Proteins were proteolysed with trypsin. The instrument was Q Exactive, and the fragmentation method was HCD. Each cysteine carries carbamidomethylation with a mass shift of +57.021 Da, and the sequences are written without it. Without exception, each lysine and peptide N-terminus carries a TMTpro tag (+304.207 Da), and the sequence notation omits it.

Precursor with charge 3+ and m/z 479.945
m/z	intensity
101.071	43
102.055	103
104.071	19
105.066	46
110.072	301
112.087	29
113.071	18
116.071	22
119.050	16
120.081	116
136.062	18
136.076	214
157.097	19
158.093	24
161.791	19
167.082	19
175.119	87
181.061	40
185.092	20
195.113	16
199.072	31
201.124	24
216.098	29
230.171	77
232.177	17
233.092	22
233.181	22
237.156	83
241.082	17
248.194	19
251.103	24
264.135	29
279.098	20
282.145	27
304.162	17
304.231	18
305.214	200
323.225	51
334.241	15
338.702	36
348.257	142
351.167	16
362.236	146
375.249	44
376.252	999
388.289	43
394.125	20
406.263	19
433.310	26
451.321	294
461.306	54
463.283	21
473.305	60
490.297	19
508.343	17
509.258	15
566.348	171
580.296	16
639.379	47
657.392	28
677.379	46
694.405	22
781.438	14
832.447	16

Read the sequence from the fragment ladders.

The precursor at m/z 479.945, charge 3+, has a neutral mass of 1436.813 Da.

y series, read from the C-terminus, beginning at water plus a proton (19.018):
y1 451.321: +432.303 = K(+304.21)
y2 566.348: +115.027 = D
y3 694.405: +128.057 = Q
y4 781.438: +87.033 = S
From the end of the y ladder to the whole peptide (MH+): 656.38 = an unresolved gap

From a start of one proton (1.007), the b ions read from the N-terminal end:
b1 376.252: +375.245 = A with the terminal +304.21
b2 473.305: +97.053 = P
b4 657.392: +184.087 = possibly P + S

Reading, N- to C-terminus: AP<184.087>SQDK (unresolved stretches are given as masses).

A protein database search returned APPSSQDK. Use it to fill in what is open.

184.087: PS, 184.085 by calculation
The peptide's calculated mass is 1436.812 Da.

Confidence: 0.99
Matched peaks:
- 451.321: y1
- 566.348: y2
- 694.405: y3
- 781.438: y4
- 376.252: b1
- 473.305: b2
- 657.392: b4
- 433.310: y1-H2O
- 677.379: y3-NH3
- 338.702: y3-H2O++
- 639.379: b4-H2O
- 348.257: a1
- 157.097: int. PS-CO
- 167.082: int. PS-H2O
- 185.092: int. PS
- 195.113: int. PP
- 216.098: int. SQ
- 264.135: int. PPS-H2O
- 282.145: int. PPS
- 101.071: immonium Q
- 305.214: cleaved tag